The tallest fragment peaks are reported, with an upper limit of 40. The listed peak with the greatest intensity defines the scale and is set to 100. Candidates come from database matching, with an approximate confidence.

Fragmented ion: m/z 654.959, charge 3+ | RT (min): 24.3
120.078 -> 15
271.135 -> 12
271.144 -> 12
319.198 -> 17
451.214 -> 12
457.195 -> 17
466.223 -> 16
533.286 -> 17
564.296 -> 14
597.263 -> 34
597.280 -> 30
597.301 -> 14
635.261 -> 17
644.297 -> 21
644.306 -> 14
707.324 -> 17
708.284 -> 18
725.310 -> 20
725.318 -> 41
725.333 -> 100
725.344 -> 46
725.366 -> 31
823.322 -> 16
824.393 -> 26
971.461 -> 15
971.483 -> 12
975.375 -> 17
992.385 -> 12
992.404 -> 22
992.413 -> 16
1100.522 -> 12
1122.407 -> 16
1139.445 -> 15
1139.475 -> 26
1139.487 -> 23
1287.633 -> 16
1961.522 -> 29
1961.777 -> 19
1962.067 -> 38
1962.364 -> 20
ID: GDGQVNYEEFVQMM(ox)TAK
Match confidence: 90%
Next best: GDGQVNYEEFVQM(ox)MTAK 5%
These differ only in where the modification sits.
Formula: C83H127N21O30S2 | Monoisotopic mass: 1961.8499 Da | Backbone bonds with an ion: 8 of 16 | Protein: Calmodulin-1 (CALM1, P0DP23) | Residues: 133-149 | Species: Homo sapiens | Stretches of unproven order: G1-V5, N6-E8, T15-K17
Matched peaks (best match): [(120.078, "immonium F"), (319.198, "y3"), (457.195, "b5"), (466.223, "y4"), (597.280, "y5"), (707.324, "y6-H2O"), (708.284, "y6-NH3"), (725.333, "y6"), (824.393, "y7"), (971.461, "y8"), (975.375, "b9-NH3"), (992.404, "b9"), (1100.522, "y9"), (1122.407, "b10-NH3"), (1139.475, "b10")]

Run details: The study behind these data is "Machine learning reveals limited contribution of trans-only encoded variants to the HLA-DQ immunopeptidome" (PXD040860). In terms of species, the sample is from Homo sapiens. The sample: run type: fraction series; strain: IHW09013; material: HLA-homozygous B lymphoblastoid cells; medium: RPMI with 15% fetal bovine serum and sodium pyruvate; extract: HLA-DQ-bound peptides (SPVL3 antibody affinity eluate); fraction: RP-HPLC fraction 26. No protease digestion was performed before the peptides were measured. The measurements were made on TripleTOF 5600.